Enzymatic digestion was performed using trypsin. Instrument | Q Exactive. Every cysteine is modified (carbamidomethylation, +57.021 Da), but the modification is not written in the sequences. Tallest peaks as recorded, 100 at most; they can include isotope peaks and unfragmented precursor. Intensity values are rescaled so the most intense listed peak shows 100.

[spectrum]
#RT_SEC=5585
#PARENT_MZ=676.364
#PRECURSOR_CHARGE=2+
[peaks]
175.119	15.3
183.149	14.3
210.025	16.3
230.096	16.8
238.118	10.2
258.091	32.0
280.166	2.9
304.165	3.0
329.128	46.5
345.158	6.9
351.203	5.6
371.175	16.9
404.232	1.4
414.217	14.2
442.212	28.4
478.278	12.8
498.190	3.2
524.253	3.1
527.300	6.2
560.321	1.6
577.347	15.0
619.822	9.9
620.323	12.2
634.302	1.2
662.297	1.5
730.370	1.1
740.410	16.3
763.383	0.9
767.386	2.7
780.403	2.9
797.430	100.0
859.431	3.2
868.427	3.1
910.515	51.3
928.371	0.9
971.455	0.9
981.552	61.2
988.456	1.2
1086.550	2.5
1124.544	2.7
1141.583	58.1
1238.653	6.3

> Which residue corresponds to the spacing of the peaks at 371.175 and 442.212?
The residue matching the gap of 71.037 is alanine (A), residue mass 71.037.

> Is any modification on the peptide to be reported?
No, there is none to report.

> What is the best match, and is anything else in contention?
LPCAIGYVGFVR, confident

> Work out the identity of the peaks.
y1 (175.119) | a2 (183.149) | int(PC-CO) (230.096) | int(PC) (258.091) | int(VGF) (304.165) | int(PCA) (329.128) | int(CAI) (345.158) | b3 (371.175) | y3-NH3 (404.232) | a4 (414.217) | b4 (442.212) | y4 (478.278) | y5-NH3 (560.321) | y5 (577.347) | y11²⁺ (619.822) | y11²⁺ iso1 (620.323) | int(PCAIGY) (662.297) | y6 (740.410) | y7-NH3 (780.403) | y7 (797.430) | y8 (910.515) | y9 (981.552) | y10 (1141.583)

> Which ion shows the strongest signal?
m/z 797.430 is labelled y7, which refers to the last 7 residues (GYVGFVR), charge 1+.

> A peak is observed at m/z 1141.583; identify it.
Peak at m/z 1141.583, assigned y10: the last 10 residues (CAIGYVGFVR), charge 1+.